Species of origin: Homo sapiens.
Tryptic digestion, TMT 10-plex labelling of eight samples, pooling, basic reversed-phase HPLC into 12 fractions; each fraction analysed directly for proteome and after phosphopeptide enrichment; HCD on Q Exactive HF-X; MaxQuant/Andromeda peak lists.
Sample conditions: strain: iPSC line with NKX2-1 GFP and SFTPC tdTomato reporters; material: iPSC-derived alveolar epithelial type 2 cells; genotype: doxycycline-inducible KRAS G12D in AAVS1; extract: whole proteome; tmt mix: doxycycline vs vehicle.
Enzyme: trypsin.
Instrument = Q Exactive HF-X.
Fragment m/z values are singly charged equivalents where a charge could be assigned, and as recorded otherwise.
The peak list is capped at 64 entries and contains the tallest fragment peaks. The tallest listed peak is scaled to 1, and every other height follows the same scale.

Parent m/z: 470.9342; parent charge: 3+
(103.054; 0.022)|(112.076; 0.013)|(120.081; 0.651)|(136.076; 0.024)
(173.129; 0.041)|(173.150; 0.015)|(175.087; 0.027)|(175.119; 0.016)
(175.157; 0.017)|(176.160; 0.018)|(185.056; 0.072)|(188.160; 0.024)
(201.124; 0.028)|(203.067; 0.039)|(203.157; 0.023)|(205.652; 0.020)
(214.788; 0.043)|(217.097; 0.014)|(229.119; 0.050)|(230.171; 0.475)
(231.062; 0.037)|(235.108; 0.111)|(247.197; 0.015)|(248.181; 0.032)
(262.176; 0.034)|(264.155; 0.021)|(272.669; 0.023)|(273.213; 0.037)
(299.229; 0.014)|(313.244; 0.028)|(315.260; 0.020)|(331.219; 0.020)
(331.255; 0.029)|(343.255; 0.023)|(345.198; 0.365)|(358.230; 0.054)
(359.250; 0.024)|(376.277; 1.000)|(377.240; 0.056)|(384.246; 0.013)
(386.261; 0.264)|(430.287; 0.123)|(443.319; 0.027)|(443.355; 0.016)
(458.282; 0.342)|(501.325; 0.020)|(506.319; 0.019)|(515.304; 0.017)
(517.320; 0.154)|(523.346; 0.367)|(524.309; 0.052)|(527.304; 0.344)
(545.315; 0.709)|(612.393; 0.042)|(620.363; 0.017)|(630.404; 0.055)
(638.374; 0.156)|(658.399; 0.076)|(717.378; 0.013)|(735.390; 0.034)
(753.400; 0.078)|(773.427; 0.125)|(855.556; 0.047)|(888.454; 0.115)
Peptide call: (tmt)-DLSLDDFK(tmt)
Estimated probability: 0.99
Modified residues: a TMT 6/10/11-plex tag on the N-terminus and a TMT 6/10/11-plex tag on K8
Formula: C58[13C]8H105N11[15N]2O20
Calculated monoisotopic mass: 1409.7808 Da
Intensity explained: 80%
Backbone bonds with an ion: 7 of 7
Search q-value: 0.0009
Source protein: Thioredoxin-dependent peroxide reductase, mitochondrial (PRDX3, P30048)
Organism: Homo sapiens
Order taken from the database: none
Annotated peaks: Imm-F = 120.081; int(LS-CO) = 173.129; int(LS) = 201.124; int(DD-CO) = 203.067; int(LD) = 229.119; tag ion = 230.171; int(DD) = 231.062; y2++ = 262.176; b1 = 345.198; y1-NH3 = 359.250; y1 = 376.277; a2 = 430.287; b2 = 458.282; y2-NH3 = 506.319; a3 = 517.320; y2 = 523.346; b3-H2O = 527.304; b3 = 545.315; y3-H2O = 620.363; a4 = 630.404; y3 = 638.374; b4 = 658.399; y4-H2O = 735.390; y4 = 753.400; b5 = 773.427; b6 = 888.454